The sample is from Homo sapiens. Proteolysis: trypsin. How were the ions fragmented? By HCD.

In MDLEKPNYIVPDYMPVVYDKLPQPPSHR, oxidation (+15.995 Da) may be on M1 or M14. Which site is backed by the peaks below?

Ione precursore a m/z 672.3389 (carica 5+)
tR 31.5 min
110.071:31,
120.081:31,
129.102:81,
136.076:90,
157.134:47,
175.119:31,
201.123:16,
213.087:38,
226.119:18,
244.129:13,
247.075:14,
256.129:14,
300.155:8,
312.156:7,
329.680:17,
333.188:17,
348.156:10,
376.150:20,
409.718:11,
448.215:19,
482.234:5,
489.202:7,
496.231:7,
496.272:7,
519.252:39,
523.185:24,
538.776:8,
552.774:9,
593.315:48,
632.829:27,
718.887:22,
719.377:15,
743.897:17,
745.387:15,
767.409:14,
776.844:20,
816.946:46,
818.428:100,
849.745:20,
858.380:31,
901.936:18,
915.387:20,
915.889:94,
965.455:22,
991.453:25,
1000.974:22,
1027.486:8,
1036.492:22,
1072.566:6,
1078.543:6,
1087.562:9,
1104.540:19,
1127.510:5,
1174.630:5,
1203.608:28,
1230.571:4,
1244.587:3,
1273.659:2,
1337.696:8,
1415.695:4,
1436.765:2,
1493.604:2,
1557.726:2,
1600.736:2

The modification is placed on M14, which gives MDLEKPNYIVPDYM(+15.99)PVVYDKLPQPPSHR. There is a fit between b8 at 991.453, b9 at 1104.540 and b10 at 1203.608 and M14, and none between b8 at 991.453, b9 at 1104.540 and b10 at 1203.608 and M1.

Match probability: 0.99
Fragment annotation: 110.071 [imm. H]; 136.076 [imm. Y]; 175.119 [y1]; 247.075 [b2]; 312.156 [VPD internal]; 376.150 [PDY internal]; 409.718 [y7++]; 489.202 [b4]; 496.231 [b8++]; 523.185 [PDYM(+15.99) internal]; 552.774 [b9++]; 593.315 [y5]; 718.887 [y12++]; 816.946 [y14++]; 818.428 [y7]; 991.453 [b8]; 1104.540 [b9]; 1174.630 [y10]; 1203.608 [b10]; 1337.696 [y11]; 1415.695 [b12]; 1436.765 [y12]